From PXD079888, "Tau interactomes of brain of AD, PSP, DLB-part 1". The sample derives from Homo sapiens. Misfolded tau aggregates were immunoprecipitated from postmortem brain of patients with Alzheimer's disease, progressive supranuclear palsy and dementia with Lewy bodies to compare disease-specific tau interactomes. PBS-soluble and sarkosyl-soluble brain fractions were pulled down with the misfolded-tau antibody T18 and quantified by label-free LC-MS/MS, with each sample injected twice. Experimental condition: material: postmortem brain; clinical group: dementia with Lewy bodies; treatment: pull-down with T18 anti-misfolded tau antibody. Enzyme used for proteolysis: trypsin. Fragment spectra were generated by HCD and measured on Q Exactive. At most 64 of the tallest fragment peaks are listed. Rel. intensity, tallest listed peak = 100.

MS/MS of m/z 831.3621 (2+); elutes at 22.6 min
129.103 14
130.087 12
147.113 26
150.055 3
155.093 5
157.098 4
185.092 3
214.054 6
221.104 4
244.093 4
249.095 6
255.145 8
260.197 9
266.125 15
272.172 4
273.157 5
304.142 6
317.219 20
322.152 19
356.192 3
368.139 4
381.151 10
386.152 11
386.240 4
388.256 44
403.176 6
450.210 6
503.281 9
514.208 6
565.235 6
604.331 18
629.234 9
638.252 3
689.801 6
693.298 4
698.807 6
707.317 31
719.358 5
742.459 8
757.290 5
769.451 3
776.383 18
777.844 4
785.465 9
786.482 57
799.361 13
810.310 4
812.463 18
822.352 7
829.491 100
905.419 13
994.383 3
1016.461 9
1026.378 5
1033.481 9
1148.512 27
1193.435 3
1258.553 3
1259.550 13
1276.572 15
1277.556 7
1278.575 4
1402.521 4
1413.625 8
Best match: TM[Oxidation]HQDQEGDTDAGLK (firm)
Chemical formula: C65H104N20O29S; Bonds covered: 13 of 14; From protein: Microtubule-associated protein tau (MAPT, P10636); Position in protein: 30-44; Organism: Homo sapiens; Observed mass: 1660.710 Da
Matched peaks: {"129.103": "y1-18", "130.087": "y1-17", "147.113": "y1", "185.092": "b2-64", "244.093": "internal QD", "249.095": "b2", "260.197": "y2", "266.125": "internal HQ", "317.219": "y3", "322.152": "b3-64", "368.139": "b3-18", "381.151": "internal HQD", "386.152": "b3", "388.256": "y4", "450.210": "b4-64", "503.281": "y5", "514.208": "b4", "565.235": "b5-64", "604.331": "y6", "629.234": "b5", "693.298": "b6-64", "698.807": "y13-17(2+)", "707.317": "y13(2+)", "719.358": "y7", "757.290": "b6", "776.383": "y8", "799.361": "parent-64(2+)", "822.352": "parent-18(2+)", "905.419": "y9", "994.383": "b9-64", "1016.461": "y10-17", "1033.481": "y10", "1148.512": "y11", "1258.553": "y12-18", "1259.550": "y12-17", "1276.572": "y12", "1402.521": "b13", "1413.625": "y13"}